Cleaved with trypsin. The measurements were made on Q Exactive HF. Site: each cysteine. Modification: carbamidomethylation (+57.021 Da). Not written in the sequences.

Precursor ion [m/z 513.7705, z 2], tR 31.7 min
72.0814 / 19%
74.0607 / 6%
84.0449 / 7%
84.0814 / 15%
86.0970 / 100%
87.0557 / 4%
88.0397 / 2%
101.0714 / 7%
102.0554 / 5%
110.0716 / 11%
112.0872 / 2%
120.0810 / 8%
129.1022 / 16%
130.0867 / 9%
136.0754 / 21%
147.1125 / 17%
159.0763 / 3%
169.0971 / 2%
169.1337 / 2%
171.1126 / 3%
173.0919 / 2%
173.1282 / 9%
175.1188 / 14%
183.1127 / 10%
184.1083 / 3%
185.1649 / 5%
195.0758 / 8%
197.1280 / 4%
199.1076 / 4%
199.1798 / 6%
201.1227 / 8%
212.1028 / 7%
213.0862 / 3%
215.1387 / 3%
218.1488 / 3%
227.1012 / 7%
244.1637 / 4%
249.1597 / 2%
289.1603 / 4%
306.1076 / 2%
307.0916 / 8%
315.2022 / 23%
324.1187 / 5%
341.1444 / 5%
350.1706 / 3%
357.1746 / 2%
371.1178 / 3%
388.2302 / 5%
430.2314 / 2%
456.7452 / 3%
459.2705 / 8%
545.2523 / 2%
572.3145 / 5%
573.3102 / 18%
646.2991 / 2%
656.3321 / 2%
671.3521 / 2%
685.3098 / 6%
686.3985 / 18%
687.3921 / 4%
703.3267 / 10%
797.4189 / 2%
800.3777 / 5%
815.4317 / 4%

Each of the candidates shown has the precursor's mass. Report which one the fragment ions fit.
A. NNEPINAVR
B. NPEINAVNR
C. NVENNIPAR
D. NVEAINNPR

B (NPEINAVNR). Matching the b and y ions to the spectrum gives 3 for A, 10 for B, 2 for C and 2 for D.

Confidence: 99%
Ion assignments:
mz,ion
86.0970,imm L/I
72.0814,imm V
686.3985,y6
573.3102,y5
175.1188,y1
459.2705,y4
195.0758,b2-NH3
84.0449,imm E-H2O
212.1028,b2
227.1012,int. PE
102.0554,imm E
388.2302,y3
341.1444,b3
324.1187,b3-NH3
199.1076,int. PE-CO
815.4317,y7
289.1603,y2
87.0557,a1
171.1126,int. AV
184.1083,a2
456.7452,y8++
357.1746,int. EIN
797.4189,y7-H2O
112.0872,imm R-NH3